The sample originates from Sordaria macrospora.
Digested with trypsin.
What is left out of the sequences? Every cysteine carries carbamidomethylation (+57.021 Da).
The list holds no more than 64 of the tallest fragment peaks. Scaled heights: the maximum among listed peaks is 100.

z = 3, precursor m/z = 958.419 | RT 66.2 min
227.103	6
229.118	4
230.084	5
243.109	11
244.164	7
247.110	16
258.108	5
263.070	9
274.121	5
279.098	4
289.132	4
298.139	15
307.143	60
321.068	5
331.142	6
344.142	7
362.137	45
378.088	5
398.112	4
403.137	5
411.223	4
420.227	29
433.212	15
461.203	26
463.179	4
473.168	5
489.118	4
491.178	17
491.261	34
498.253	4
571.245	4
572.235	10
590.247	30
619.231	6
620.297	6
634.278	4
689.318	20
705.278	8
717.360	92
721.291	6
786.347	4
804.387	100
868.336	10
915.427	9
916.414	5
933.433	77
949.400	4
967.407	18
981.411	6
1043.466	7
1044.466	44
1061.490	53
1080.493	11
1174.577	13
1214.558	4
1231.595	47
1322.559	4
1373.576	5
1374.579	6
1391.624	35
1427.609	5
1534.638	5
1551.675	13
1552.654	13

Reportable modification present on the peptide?
Yes: oxidation on M2.

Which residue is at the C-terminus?
K = lysine.

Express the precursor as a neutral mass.
Mass (neutral) 2872.235 Da, computed as (m/z − 1.00728) × 3.

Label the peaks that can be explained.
{"PE internal": 227.10, "VE internal": 229.12, "NQ internal": 243.11, "b2": 247.11, "QE internal": 258.11, "M(+15.99)D internal": 263.07, "LC internal": 274.12, "DY internal": 279.10, "y2-H2O": 289.13, "b3-CH4SO": 298.14, "y2": 307.14, "CC internal": 321.07, "CGL internal": 331.14, "DVE internal": 344.14, "b3": 362.14, "CCG internal": 378.09, "NQC internal": 403.14, "PEAL internal": 411.22, "y3": 420.23, "a4": 433.21, "b4": 461.20, "M(+15.99)DVE internal": 491.18, "y4": 491.26, "b5-H2O": 572.24, "b5": 590.25, "y5": 620.30, "b6": 689.32, "y6": 717.36, "y7": 804.39, "y8-H2O": 915.43, "y8-NH3": 916.41, "y8": 933.43, "b8-H2O": 949.40, "b8": 967.41, "y9-H2O": 1043.47, "y9-NH3": 1044.47, "y9": 1061.49, "b9": 1080.49, "y10": 1174.58, "y11-NH3": 1214.56, "y11": 1231.60, "y12": 1391.62, "y13-NH3": 1534.64, "y13": 1551.68}

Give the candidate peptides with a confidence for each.
VM(+15.99)DVEVDYLNQCCGLQESPEALCK (secure, 99%)

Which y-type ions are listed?
y2, y3, y4, y5, y6, y7, y8, y9, y10, y11, y12 and y13.